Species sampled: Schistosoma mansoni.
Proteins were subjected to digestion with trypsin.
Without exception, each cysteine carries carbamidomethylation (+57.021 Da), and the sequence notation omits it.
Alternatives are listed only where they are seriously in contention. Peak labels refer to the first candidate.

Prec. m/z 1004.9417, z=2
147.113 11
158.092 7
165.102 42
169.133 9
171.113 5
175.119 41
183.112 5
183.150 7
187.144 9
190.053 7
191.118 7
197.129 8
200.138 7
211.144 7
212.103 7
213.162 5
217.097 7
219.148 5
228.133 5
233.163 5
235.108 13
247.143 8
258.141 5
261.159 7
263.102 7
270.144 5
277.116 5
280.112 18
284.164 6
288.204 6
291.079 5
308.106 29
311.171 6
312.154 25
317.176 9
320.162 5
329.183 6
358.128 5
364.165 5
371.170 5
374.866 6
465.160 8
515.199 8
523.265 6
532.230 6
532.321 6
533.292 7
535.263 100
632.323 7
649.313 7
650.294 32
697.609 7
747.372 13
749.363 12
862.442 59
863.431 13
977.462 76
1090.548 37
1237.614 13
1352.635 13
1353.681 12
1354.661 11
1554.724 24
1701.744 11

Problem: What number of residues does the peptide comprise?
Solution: It has 16 residues.

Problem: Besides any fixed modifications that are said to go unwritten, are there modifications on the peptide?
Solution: Nope.

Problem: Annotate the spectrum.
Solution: 175.12 is y1 +R, 288.20 is y2 +L, 535.26 is y4 +SC, 650.29 is y5 +D, 749.36 is y6 +V, 862.44 is y7 +L, 977.46 is y8 +D, 1090.55 is y9 +I, 1237.61 is y10 +F, 1352.64 is y11 +D, 1554.72 is y13 +SD, 308.11 is b2 +FC, 158.09 is y1-NH3, 280.11 is a2, 217.10 is internal FS-H2O, 233.16 is internal FI-CO, 235.11 is internal FS, 261.16 is internal FI, 263.10 is internal DF, 465.16 is internal FSDD

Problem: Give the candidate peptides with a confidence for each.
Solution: FCFSDDFIDLVDSCLR
Est. probability: 0.99